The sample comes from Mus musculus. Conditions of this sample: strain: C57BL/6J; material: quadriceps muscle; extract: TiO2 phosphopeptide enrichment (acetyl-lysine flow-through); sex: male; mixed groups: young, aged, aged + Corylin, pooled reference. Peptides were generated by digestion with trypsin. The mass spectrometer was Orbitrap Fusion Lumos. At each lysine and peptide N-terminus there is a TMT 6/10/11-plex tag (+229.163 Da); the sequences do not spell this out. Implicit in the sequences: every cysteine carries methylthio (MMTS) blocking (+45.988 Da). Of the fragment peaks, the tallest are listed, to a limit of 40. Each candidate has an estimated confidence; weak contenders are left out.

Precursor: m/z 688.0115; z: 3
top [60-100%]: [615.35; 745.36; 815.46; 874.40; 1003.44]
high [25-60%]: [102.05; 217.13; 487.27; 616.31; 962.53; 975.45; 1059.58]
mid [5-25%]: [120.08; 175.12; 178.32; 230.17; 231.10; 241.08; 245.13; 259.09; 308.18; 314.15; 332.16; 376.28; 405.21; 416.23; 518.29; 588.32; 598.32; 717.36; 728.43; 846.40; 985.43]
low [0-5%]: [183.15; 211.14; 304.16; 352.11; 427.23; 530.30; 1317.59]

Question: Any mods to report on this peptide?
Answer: Nope.

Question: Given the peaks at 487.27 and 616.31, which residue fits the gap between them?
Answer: Observed difference: 129.04. Matching residue: glutamate (E). Residue mass: 129.04.

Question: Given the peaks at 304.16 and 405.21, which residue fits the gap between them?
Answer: The match is threonine (T): gap 101.05, residue mass 101.05.

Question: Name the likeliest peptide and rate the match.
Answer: GEAEEEEPFSLPLTER
Match confidence: very high, 99%

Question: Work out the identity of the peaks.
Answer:
175.12	y1+
304.16	y2+
405.21	y3+
518.29	y4+
615.35	y5+
308.18	y5++
728.43	y6+
815.46	y7+
962.53	y8+
1059.58	y9+
530.30	y9++
416.23	b2+
487.27	b3+
616.31	b4+
745.36	b5+
874.40	b6+
1003.44	b7+
598.32	y5-NH3+
985.43	b7-H2O+
588.32	a4+
717.36	a5+
846.40	a6+
975.45	a7+
183.15	LP-CO internal
211.14	LP internal
217.13	PF-CO internal
231.10	TE internal
241.08	EE-H2O internal
245.13	PF internal
259.09	EE internal
314.15	PFS-H2O internal
332.16	PFS internal
102.05	imm. E
120.08	imm. F
230.17	intact tag

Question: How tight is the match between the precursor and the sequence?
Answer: The expected m/z is 688.0108, making the error +1.0 ppm.